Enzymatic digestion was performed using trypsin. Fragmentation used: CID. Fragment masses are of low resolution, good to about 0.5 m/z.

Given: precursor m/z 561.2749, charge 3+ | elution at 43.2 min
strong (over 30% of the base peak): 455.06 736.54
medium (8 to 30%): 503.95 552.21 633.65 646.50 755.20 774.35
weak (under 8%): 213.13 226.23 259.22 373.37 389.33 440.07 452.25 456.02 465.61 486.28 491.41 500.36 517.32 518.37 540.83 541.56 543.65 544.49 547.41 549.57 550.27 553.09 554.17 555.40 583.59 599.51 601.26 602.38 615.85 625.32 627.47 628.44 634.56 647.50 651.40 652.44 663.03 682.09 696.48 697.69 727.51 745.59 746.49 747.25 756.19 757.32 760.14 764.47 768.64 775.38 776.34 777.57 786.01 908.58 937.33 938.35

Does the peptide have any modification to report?
Yes (acetylation on the N-terminus).

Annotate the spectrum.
[(455.06, "y7++"), (503.95, "y13+++ or y8-NH3++"), (517.32, "y4"), (540.83, "y9++"), (633.65, "y11++"), (646.50, "y5"), (697.69, "y12++"), (727.51, "y6-H2O"), (745.59, "y6"), (755.20, "y13++"), (768.64, "b13++"), (774.35, "b7"), (775.38, "b7 13C"), (908.58, "y7"), (937.33, "b8"), (938.35, "b8 13C")]

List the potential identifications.
[Acetyl]-MDKGQGDYVEKLEK (confidence 0.99)

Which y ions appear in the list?
y4, y5, y6, y7, y9, y11, y12 and y13.

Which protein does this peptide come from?
CARD domain-containing protein (A0A8W8LDB1), residues 1 to 14 (other genes whose proteins hold it: 3).